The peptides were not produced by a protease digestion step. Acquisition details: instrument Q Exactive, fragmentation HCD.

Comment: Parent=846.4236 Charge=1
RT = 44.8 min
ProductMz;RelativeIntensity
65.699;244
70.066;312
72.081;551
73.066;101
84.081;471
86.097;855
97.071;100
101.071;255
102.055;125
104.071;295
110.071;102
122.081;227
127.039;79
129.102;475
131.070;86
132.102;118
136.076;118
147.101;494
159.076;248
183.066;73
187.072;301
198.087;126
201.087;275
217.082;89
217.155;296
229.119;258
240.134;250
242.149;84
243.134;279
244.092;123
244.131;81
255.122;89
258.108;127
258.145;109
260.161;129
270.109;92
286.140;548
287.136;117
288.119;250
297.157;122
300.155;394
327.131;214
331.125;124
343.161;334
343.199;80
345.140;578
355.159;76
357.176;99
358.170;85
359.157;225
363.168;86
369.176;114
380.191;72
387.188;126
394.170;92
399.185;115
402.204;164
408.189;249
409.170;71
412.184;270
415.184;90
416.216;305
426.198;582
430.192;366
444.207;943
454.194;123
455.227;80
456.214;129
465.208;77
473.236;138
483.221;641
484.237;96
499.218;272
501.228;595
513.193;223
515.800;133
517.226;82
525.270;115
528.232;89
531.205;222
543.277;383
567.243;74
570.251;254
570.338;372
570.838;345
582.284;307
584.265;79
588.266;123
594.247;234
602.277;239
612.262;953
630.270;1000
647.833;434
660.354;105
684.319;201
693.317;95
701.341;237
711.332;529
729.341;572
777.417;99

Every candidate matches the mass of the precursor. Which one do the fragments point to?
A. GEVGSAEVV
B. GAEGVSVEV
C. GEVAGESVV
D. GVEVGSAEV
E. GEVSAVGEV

A

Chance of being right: 0.99
Fragment matches:
| m/z | ion |
|---|---|
| 630.270 | b7 |
| 612.262 | b7-H2O |
| 483.221 | b6-H2O |
| 501.228 | b6 |
| 345.140 | int(GSAE) |
| 729.341 | b8 |
| 72.081 | immonium V |
| 286.140 | b3 |
| 711.332 | b8-H2O |
| 300.155 | int(AEV) |
| 543.277 | y6-H2O |
| 430.192 | b5 |
| 343.161 | b4 |
| 187.072 | b2 |
| 217.155 | y2 |
| 412.184 | b5-H2O |
| 288.119 | int(SAE) |
| 159.076 | a2 |
| 602.277 | a7 |
| 701.341 | a8 |
| 473.236 | a6 |
| 387.188 | int(SAEV) |
| 102.055 | immonium E |
| 258.145 | a3 |
| 660.354 | y7 |
| 270.109 | int(SAE-H2O) |
| 244.131 | int(VGS) |